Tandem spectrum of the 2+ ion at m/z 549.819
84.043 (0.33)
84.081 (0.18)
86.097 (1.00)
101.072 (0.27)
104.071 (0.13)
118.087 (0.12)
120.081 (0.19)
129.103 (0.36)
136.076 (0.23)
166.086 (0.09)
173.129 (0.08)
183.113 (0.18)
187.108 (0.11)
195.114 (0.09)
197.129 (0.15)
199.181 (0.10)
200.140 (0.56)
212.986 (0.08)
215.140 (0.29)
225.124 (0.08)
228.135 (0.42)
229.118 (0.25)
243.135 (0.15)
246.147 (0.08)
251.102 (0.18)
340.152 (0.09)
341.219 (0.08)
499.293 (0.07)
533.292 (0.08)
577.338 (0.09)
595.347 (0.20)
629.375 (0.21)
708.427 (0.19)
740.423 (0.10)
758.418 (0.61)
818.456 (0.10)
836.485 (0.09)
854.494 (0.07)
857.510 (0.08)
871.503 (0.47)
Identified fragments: Imm-L/I = 86.097, y6 = 758.418, a2 = 200.140, y7 = 871.503, b2 = 228.135, Imm-E-H2O = 84.043, int. IE-CO = 215.140, Imm-Q = 101.072, y5 = 629.375, int. IE = 243.135, b3 = 341.219, int. IE-H2O = 225.124
Peptide candidates:
  NLIENVQRL - 0.90
Modified residues: none
Monoisotopic mass: 1097.6193 Da
Bonds covered: 3 of 8
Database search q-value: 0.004
From protein: Molecular chaperone MKKS (MKKS, Q9NPJ1)
Protein positions: 101-109
Taxon: Homo sapiens
Neutral mass: 1097.623 Da
Residues whose order the peaks leave open: N1-L2, N5-L9

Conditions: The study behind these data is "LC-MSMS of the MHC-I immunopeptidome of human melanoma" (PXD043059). Taxon: Homo sapiens. The peptides went into the measurement without being digested by a protease. The instrument used was orbitrap.